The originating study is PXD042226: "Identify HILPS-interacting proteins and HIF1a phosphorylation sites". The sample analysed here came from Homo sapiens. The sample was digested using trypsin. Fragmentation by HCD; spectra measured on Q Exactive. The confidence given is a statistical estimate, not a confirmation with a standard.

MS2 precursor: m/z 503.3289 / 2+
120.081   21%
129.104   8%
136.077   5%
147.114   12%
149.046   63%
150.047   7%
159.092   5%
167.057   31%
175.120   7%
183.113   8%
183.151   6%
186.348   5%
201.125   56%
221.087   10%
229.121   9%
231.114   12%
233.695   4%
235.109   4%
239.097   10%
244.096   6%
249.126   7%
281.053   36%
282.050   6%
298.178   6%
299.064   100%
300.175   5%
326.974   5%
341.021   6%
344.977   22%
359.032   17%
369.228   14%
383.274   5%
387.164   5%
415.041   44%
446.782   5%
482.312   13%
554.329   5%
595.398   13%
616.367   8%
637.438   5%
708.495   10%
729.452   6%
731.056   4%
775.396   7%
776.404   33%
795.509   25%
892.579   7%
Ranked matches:
1. LPSLLLPPR - good
Precursor mass error: +5.0 ppm
Share of listed intensity explained: 14%
Cleavages seen: 7 of 8
Taxon: Homo sapiens
Neutral mass: 1004.643 Da
Order not shown by the fragments: none
Labelled peaks:
y1: 175.12
a2: 183.15
b3: 298.18
y3: 369.23
y8(2+): 446.78
y4: 482.31
y5: 595.40
b6: 637.44
y7: 795.51
y8: 892.58